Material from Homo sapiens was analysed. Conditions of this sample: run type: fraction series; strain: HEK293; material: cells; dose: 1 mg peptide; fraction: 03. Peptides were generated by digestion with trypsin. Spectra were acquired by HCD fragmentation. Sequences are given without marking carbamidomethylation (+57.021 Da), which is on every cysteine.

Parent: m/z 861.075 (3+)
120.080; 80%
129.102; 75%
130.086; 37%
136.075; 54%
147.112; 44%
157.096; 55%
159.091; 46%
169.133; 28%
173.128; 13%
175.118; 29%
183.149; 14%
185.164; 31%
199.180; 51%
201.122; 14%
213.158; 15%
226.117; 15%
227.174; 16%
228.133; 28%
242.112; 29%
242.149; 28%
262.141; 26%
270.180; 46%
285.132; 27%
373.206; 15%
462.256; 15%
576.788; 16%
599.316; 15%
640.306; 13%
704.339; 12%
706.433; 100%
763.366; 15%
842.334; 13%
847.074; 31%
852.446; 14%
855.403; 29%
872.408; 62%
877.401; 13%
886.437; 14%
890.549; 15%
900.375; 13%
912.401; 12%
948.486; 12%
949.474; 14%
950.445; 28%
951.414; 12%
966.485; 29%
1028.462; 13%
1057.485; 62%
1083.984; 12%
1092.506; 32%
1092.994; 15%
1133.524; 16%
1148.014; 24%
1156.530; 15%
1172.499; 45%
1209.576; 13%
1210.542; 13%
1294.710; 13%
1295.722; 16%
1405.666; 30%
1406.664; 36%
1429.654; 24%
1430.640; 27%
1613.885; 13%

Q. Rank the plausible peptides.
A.
1. [+43.0058]-LIQFHFHWGSLDGQGSEHTVDK (prob. 0.99)

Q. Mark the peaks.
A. 120.080 (imm(F)) | 129.102 (a(1)) | 872.408 (y(8)) | 1057.485 (y(10)) | 157.096 (b(1)) | 270.180 (b(2)) | 159.091 (imm(W)) | 1172.499 (y(11)) | 147.112 (y(1)) | 130.086 (y(1)-NH3) | 1092.506 (y(19) 2+) | 855.403 (b(14) 2+) | 966.485 (b(7)) | 950.445 (y(17) 2+) | 242.149 (IQ internal) | 285.132 (FH internal) | 262.141 (y(2)) | 1429.654 (y(14)) | 1148.014 (y(20)-NH3 2+) | 576.788 (b(8) 2+) | 1156.530 (y(20) 2+) | 599.316 (y(5)) | 462.256 (y(4)) | 949.474 (b(7)-NH3) | 201.122 (SL internal) | 173.128 (SL-CO internal) | 640.306 (b(10)-NH3 2+) | 1209.576 (b(9)) | 948.486 (b(7)-H2O) | 1083.984 (y(19)-NH3 2+)

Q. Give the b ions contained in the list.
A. b1, b2, b7, b8, b9 and b14.

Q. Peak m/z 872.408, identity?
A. Assignment for m/z 872.408: y(8), i.e. the last 8 residues (GSEHTVDK), charge 1+.

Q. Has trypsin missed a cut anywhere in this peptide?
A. No missed cleavages.

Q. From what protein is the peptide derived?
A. Carbonic anhydrase 2 (CA2, P00918), residues 90 to 111.